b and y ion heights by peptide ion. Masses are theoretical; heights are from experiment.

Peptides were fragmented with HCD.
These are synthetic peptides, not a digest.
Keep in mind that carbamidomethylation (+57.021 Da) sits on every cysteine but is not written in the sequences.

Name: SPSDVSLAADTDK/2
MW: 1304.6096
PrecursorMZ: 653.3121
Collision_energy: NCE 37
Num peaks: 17
147.113 220 y1
185.092 709 b2
262.140 260 y2
272.124 160 b3
363.187 599 y3
387.151 709 b4
478.214 440 y4
486.219 140 b5
549.251 559 y5
609.796 80 y12 2+
620.289 689 y6
733.373 350 y7
820.405 999 y8
919.473 330 y9
1034.500 230 y10
1121.532 410 y11
1218.585 20 y12

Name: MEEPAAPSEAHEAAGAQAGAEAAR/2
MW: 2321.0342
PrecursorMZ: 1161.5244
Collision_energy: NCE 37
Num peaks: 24
175.119 320 y1
261.090 669 b2
317.193 190 y3
390.133 470 b3
446.236 130 y4
487.186 100 b4
558.223 150 b5
574.294 150 y6
629.260 240 b6
645.331 260 y7
655.316 130 y14 2+
773.390 230 y8
844.427 110 y9
847.398 519 y18 2+
882.917 110 y19 2+
901.449 579 y10
966.962 230 y21 2+
972.486 649 y11
1043.523 999 y12
1172.565 719 y13
1309.624 579 y14
1380.661 430 y15
1693.789 669 y18
1764.826 120 y19

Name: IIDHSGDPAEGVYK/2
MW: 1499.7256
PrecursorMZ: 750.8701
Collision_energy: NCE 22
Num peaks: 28
147.113 100 y1
227.175 70 b2
310.176 290 y2
342.202 40 b3
409.245 20 y3
466.266 180 y4
479.261 250 b4
546.751 70 b11 2+
566.293 220 b5
580.273 509 y11 2+
595.309 40 y5
596.286 50 b12 2+
623.315 40 b6
637.786 949 y12 2+
677.817 30 b13 2+
694.328 180 y13 2+
738.342 929 b7
763.398 999 y7
878.425 40 y8
906.432 30 b9
935.447 240 y9
1022.479 320 y10
1035.474 110 b10
1092.496 60 b11
1159.538 50 y11
1191.564 200 b12
1274.565 120 y12
1354.627 70 b13

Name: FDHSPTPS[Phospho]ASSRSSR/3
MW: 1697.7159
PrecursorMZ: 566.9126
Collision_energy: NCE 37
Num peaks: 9
175.119 190 y1
262.151 50 y2
263.103 40 b2
340.178 60 y6 2+
349.183 60 y3
375.696 210 y7 2+
400.162 999 b3
487.194 450 b4
679.348 70 y6

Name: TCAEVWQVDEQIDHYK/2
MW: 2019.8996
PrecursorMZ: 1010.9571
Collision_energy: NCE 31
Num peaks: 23
147.113 20 y1
262.086 769 b2
310.176 120 y2
333.123 539 b3
447.235 410 y3
462.165 999 b4
524.241 100 y8 2+
561.234 410 b5
562.262 350 y4
675.346 190 y5
730.844 110 y11 2+
747.313 170 b6
803.405 150 y6
875.372 100 b7
880.418 30 y14 2+
932.447 320 y7
974.440 80 b8
1047.474 649 y8
1146.543 609 y9
1274.601 450 y10
1460.680 799 y11
1559.749 160 y12
1688.792 30 y13

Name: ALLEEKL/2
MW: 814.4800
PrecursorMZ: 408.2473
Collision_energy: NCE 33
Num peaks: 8
132.102 60 y1
185.128 779 b2
260.197 999 y2
316.187 40 y5 2+
389.239 569 y3
518.282 649 y4
631.366 899 y5
744.450 70 y6

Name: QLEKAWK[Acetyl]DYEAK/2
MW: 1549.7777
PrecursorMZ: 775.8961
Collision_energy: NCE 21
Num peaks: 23
147.113 330 y1
218.150 879 y2
242.150 270 b2
347.193 110 y3
371.193 260 b3
499.287 110 b4
510.256 909 y4
570.325 260 b5
590.803 130 y9 2+
625.283 280 y5
655.325 599 y10 2+
667.325 120 b10 2+
702.843 270 b11 2+
711.867 470 y11 2+
795.388 420 y6
926.509 120 b7
981.468 869 y7
1041.536 589 b8
1052.505 999 y8
1180.600 529 y9
1309.642 579 y10
1333.642 480 b10
1404.679 170 b11